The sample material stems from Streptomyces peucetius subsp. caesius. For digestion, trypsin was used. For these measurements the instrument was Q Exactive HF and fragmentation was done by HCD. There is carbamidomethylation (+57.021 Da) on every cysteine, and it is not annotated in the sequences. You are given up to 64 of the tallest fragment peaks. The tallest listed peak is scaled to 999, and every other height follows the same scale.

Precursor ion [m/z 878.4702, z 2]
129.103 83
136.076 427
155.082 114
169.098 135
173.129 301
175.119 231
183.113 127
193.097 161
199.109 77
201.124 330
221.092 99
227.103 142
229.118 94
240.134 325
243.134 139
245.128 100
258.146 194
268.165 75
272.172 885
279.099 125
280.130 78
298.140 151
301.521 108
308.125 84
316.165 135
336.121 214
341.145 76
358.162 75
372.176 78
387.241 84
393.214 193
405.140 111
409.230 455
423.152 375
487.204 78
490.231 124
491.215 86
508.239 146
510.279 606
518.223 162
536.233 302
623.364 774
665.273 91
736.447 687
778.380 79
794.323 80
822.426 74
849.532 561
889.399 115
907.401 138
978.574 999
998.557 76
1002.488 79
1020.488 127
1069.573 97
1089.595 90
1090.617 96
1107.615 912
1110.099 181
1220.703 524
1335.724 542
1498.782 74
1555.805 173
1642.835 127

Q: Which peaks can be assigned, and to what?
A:
175.12	y1+
272.17	y2+
409.23	y3+
510.28	y4+
623.36	y5+
736.45	y6+
849.53	y7+
978.57	y8+
1107.62	y9+
1220.70	y10+
1335.72	y11+
1498.78	y12+
1555.81	y13+
1642.84	y14+
201.12	b2+
258.15	b3+
536.23	b5+
907.40	b8+
1020.49	b9+
1089.60	y9-H2O+
183.11	b2-H2O+
240.13	b3-H2O+
518.22	b5-H2O+
889.40	b8-H2O+
173.13	a2+
508.24	a5+
193.10	internal-GY-CO
221.09	internal-GY
229.12	internal-DL
243.13	internal-LE
279.10	internal-YD
308.13	internal-SGY
336.12	internal-GYD
358.16	internal-DLE
372.18	internal-LEE
423.15	internal-SGYD
487.20	internal-DLEE
136.08	imm Y

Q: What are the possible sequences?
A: ISGYDLEELLLTHPR
Assignment confidence: confident, 99%

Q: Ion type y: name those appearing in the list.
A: y1, y2, y3, y4, y5, y6, y7, y8, y9, y10, y11, y12, y13 and y14.

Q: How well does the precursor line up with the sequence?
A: Theoretical m/z = 878.4674, thus error = +3.2 ppm.